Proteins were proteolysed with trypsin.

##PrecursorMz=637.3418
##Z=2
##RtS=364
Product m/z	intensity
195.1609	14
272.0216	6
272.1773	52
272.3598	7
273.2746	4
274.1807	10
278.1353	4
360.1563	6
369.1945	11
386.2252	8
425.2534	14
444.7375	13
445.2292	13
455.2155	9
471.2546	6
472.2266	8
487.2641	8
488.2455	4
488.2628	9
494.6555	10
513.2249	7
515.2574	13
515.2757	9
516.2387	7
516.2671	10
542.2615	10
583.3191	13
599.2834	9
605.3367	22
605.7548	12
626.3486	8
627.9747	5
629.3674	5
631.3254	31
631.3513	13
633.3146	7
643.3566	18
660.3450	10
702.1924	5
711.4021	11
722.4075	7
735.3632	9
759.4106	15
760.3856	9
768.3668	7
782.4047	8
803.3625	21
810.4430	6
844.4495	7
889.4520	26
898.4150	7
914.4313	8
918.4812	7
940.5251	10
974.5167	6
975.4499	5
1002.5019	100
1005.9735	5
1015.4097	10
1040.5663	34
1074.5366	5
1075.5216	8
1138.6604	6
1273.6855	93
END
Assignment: AKWEKPFDPR
Confidence in the match: almost certain
Next best: none
Formula: C60H88N16O15
Matched intensity: 27%
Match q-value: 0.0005
Assigned peaks: 631.3254 = y5, 759.4106 = y6, 444.7375 = y7++, 1074.5366 = y8, 386.2252 = b3, 515.2574 = b4, 643.3566 = b5, 1002.5019 = b8, 369.1945 = b3-NH3, 722.4075 = b6-H2O, 487.2641 = a4, 360.1563 = PFD internal